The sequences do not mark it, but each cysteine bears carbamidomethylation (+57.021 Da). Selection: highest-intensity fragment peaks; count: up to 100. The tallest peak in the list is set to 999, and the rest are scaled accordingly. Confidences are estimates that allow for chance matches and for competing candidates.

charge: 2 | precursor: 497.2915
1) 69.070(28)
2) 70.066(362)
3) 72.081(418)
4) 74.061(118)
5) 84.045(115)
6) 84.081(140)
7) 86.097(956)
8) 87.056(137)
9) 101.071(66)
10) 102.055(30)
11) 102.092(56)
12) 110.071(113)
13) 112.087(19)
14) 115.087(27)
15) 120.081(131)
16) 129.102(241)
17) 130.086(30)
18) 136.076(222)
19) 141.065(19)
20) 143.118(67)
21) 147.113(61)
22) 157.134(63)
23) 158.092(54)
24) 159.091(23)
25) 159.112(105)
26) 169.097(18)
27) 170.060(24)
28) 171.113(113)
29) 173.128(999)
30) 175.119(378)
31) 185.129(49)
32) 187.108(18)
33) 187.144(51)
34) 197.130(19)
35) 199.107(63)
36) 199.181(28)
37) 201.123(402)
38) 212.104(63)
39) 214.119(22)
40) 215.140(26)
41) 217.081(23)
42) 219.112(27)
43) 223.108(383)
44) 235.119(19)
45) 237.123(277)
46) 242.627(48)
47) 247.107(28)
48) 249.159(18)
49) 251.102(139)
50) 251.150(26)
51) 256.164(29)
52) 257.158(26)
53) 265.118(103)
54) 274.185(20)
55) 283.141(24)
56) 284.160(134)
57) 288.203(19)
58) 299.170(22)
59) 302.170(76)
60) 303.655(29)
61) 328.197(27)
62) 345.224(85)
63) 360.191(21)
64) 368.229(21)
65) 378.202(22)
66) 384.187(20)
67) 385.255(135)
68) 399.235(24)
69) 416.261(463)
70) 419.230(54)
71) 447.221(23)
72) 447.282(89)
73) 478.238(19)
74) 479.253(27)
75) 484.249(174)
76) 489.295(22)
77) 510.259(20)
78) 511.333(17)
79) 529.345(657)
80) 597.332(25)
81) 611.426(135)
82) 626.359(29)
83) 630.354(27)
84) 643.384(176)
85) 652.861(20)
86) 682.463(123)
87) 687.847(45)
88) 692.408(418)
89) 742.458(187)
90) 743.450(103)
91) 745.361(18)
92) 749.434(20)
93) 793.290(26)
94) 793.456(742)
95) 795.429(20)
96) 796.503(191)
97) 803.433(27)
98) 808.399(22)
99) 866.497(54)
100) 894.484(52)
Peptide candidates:
* SLTYLAAVR (confident)
PTMs: none; Mass error: +3.0 ppm; Bond coverage: 7 of 8; Residues whose order the peaks leave open: S1-L2
Assigned peaks: y1+ at 175.12, y2+ at 274.19, y3+ at 345.22, y4+ at 416.26, y5+ at 529.35, y6+ at 692.41, y7+ at 793.46, b2+ at 201.12, b3+ at 302.17, y1-NH3+ at 158.09, y2-NH3+ at 257.16, y3-NH3+ at 328.20, y4-NH3+ at 399.24, b3-H2O+ at 284.16, b4-H2O+ at 447.22, a2+ at 173.13, int(AV-CO) at 143.12, int(LA-CO) at 157.13, int(AV) at 171.11, int(LA) at 185.13, int(LT-CO) at 187.14, int(LT-H2O) at 197.13, int(LT) at 215.14, int(TY-CO) at 237.12, int(TY-H2O) at 247.11, int(LAA) at 256.16, int(TY) at 265.12, int(LTY-H2O) at 360.19, int(LTY) at 378.20, int(YLAA) at 419.23, immonium V at 72.08, immonium T at 74.06, immonium L/I at 86.10, immonium R-NH3 at 112.09, immonium Y at 136.08

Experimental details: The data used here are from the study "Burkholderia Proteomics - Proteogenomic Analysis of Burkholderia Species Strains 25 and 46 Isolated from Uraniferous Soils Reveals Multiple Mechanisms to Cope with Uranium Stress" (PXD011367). The sample comes from Burkholderia sp. H5.7(2011). Conditions of this sample: strain: SRS-46; genome: SAMN08567954; material: cells; treatment: uranyl nitrate; dose: 1000 µM uranium; time: 1 day; medium: 4 M medium with 0.04% yeast extract. Digestion enzyme: trypsin. Measurements were performed with Q Exactive as the instrument.